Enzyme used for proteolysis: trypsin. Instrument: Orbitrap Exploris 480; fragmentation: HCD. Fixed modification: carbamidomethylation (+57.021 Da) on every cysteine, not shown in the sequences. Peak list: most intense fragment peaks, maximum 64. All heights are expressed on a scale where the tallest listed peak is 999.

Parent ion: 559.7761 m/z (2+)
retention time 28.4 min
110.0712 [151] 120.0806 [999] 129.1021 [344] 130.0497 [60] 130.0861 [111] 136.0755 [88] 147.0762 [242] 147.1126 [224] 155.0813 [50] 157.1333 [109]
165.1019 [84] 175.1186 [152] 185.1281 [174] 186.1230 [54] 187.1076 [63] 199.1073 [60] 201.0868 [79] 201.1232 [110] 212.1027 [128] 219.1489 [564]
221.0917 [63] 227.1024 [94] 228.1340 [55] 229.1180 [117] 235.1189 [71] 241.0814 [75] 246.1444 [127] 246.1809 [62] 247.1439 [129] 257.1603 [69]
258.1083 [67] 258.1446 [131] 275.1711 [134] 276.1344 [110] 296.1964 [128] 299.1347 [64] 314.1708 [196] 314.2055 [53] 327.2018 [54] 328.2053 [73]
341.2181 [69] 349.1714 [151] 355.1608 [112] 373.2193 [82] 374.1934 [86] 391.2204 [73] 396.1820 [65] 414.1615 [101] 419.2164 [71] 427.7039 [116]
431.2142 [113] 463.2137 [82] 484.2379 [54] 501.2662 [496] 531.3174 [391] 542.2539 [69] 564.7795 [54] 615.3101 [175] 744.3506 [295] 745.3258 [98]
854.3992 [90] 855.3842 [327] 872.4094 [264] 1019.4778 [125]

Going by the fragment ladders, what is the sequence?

The 2+ precursor at m/z 559.7761 corresponds to a neutral mass of 1117.538 Da.

Stepping through the y ions from the C-terminus, beginning from water plus a proton (19.018):
y1 147.1126: +128.0948 = K
y2 275.1711: +128.0585 = Q
y4 501.2662: +226.0951 = maybe E + P; order not shown
y5 615.3101: +114.0439 = N
y6 744.3506: +129.0405 = E
y7 872.4094: +128.0588 = Q
y8 1019.4778: +147.0684 = F
From: last y ion; to: whole peptide (MH+); difference: 99.07 = V

Partial sequence: VFQEN[226.0951 Da]QK.

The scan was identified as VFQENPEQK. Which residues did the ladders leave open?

PE accounts for the 226.0951 gap (calc. 226.095).
Its calculated mass is 1117.540 Da, and the precursor gives 1117.538.

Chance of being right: 0.99
Fragment ions: 147.1126 (y1+ +K) | 275.1711 (y2+ +Q) | 501.2662 (y4+ +PE) | 615.3101 (y5+ +N) | 744.3506 (y6+ +E) | 872.4094 (y7+ +Q) | 1019.4778 (y8+ +F) | 247.1439 (b2+ +VF) | 129.1021 (y1-H2O+) | 130.0861 (y1-NH3+) | 257.1603 (y2-H2O+) | 258.1446 (y2-NH3+) | 484.2379 (y4-NH3+) | 854.3992 (y7-H2O+) | 855.3842 (y7-NH3+) | 427.7039 (y7-H2O++) | 219.1489 (a2+) | 199.1073 (internal PE-CO) | 212.1027 (internal NP) | 227.1024 (internal PE) | 258.1083 (internal QE) | 276.1344 (internal FQ) | 355.1608 (internal PEQ) | 120.0806 (imm(F))